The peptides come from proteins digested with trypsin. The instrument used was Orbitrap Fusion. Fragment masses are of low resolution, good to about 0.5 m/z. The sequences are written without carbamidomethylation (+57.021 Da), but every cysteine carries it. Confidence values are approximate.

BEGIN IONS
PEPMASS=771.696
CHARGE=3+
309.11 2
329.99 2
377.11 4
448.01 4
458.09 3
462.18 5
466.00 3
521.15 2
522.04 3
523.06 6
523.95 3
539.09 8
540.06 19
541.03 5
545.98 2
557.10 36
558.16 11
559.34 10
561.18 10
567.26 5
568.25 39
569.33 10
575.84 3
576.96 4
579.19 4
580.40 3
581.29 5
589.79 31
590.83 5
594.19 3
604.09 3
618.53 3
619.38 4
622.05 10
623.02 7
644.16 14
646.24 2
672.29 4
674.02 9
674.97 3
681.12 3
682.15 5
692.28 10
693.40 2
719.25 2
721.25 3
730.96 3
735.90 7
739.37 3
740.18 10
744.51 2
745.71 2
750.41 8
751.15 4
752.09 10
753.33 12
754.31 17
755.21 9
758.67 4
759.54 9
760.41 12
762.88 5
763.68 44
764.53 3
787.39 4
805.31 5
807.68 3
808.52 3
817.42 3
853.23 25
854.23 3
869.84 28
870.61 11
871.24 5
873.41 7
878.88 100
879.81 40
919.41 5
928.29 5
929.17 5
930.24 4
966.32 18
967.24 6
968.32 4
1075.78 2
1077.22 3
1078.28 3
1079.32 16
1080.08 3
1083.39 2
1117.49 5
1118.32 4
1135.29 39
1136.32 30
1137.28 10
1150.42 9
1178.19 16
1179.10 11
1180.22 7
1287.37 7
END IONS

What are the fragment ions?
* 681.12 = y5+
* 752.09 = y6+
* 853.23 = y7+
* 1135.29 = y10+
* 692.28 = y12++
* 878.88 = y15++
* 928.29 = y16++
* 329.99 = b4+
* 458.09 = b5+
* 557.10 = b6+
* 1077.22 = b10+
* 1178.19 = b11+
* 589.79 = b11++
* 674.02 = b13++
* 869.84 = y15-H2O++
* 540.06 = b6-NH3+
* 539.09 = b10++ or b6-H2O+
* 568.25 = y10++ or y4+
* 541.03 = b6-NH3+ M+1
* 558.16 = b6+ M+1
* 854.23 = y7+ M+1
* 1136.32 = y10+ M+1
* 1179.10 = b11+ M+1

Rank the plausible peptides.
{"TGGNQVPEM(+15.99)FTPANTAIYEEK": "99%"}

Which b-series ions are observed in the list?
b4, b5, b6, b10, b11 and b13.

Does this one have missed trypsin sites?
None were missed.

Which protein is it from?
Tyrosinase copper-binding domain-containing protein (KP509_05G097300, A0A8T2UP64), residues 187 to 207.